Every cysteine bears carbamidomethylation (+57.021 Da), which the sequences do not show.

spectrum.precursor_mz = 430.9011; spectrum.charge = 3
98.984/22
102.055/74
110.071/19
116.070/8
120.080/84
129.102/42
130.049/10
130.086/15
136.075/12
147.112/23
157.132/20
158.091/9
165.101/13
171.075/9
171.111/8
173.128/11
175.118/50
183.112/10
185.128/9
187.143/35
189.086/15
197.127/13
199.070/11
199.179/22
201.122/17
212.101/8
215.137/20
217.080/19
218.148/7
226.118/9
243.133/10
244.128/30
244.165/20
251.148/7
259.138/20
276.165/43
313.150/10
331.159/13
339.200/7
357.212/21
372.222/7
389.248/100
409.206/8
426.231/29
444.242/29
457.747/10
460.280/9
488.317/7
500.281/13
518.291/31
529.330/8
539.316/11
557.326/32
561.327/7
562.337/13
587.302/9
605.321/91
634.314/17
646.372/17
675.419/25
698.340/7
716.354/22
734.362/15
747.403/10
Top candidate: KDISLESELTR (prob. 99%)
PTMs: none | Monoisotopic mass: 1289.6827 Da | Backbone bonds with an ion: 9 of 10 | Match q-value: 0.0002
Annotation:
98.984/22 "unknown"
102.055/74 "immonium E"
110.071/19 "unknown"
116.070/8 "unknown"
120.080/84 "unknown"
129.102/42 "unknown"
130.049/10 "unknown"
130.086/15 "unknown"
136.075/12 "unknown"
147.112/23 "unknown"
157.132/20 "unknown"
158.091/9 "y1-NH3"
165.101/13 "unknown"
171.075/9 "unknown"
171.111/8 "unknown"
173.128/11 "IS-CO internal"
175.118/50 "y1"
183.112/10 "IS-H2O internal"
185.128/9 "unknown"
187.143/35 "LT-CO internal"
189.086/15 "ES-CO internal"
197.127/13 "LT-H2O internal"
199.070/11 "ES-H2O internal"
199.179/22 "unknown"
201.122/17 "IS internal"
212.101/8 "unknown"
215.137/20 "LT internal"
217.080/19 "ES internal"
218.148/7 "unknown"
226.118/9 "b2-H2O"
243.133/10 "LE internal"
244.128/30 "b2"
244.165/20 "unknown"
251.148/7 "unknown"
259.138/20 "y2-NH3"
276.165/43 "y2"
313.150/10 "unknown"
331.159/13 "unknown"
339.200/7 "b3-H2O"
357.212/21 "b3"
372.222/7 "y3-NH3"
389.248/100 "y3"
409.206/8 "unknown"
426.231/29 "b4-H2O"
444.242/29 "b4"
457.747/10 "unknown"
460.280/9 "unknown"
488.317/7 "unknown"
500.281/13 "y4-H2O"
518.291/31 "y4"
529.330/8 "a5"
539.316/11 "b5-H2O"
557.326/32 "b5"
561.327/7 "unknown"
562.337/13 "unknown"
587.302/9 "unknown"
605.321/91 "y5"
634.314/17 "unknown"
646.372/17 "unknown"
675.419/25 "unknown"
698.340/7 "unknown"
716.354/22 "y6-H2O"
734.362/15 "y6"
747.403/10 "unknown"

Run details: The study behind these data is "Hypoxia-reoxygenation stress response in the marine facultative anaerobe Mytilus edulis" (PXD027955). The sample was obtained from Mytilus edulis. The study tests how isolated mitochondria of the blue mussel respond to acute hypoxia-reoxygenation stress (10 min anoxia then 15 min reoxygenation) compared with normoxic controls. Enriched mitochondrial phosphoproteins were analysed by label-free LC-MS/MS in five biological replicates per condition. Experimental condition: material: digestive gland mitochondria; extract: phosphoprotein enrichment; treatment: normoxic control. For digestion, trypsin was used. Data acquired on Q Exactive.